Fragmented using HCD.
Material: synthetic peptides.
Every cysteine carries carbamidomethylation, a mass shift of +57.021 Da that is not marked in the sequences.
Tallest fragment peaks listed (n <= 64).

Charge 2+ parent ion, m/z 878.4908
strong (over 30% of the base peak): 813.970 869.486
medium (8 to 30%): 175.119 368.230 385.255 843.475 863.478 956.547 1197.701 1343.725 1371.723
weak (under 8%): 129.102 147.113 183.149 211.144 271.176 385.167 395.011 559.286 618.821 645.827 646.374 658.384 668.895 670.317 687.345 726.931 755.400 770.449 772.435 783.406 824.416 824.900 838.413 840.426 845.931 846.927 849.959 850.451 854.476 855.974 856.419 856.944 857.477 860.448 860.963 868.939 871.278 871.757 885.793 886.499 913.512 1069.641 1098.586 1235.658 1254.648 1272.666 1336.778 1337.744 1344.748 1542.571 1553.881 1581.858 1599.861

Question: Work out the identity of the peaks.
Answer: 175.119 = y1, 385.255 = y3, 658.384 = y6, 772.435 = y7, 843.475 = y8, 956.547 = y9, 1069.641 = y10, 1197.701 = y11, 726.931 = y13 2+, 770.449 = y14 2+, 813.970 = y15 2+, 559.286 = b5, 687.345 = b6, 913.512 = b8, 1098.586 = b10, 1272.666 = b12, 1371.723 = b13, 1581.858 = b15, 271.176 = y2-NH3, 368.230 = y3-NH3, 755.400 = y7-NH3, 1336.778 = y12-NH3, 668.895 = y12-NH3 2+, 385.167 = b4-H2O, 670.317 = b6-NH3, 783.406 = b7-NH3, 1254.648 = b12-H2O, 1343.725 = a13, 869.486 = prec-H2O 2+, 183.149 = int. PI-CO, 211.144 = int. PI

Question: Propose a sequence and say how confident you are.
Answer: ESSVRQIIANSSVPIR
Match probability: 0.99
Competing matches: none found

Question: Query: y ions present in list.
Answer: y1, y3, y6, y7, y8, y9, y10, y11, y13, y14 and y15.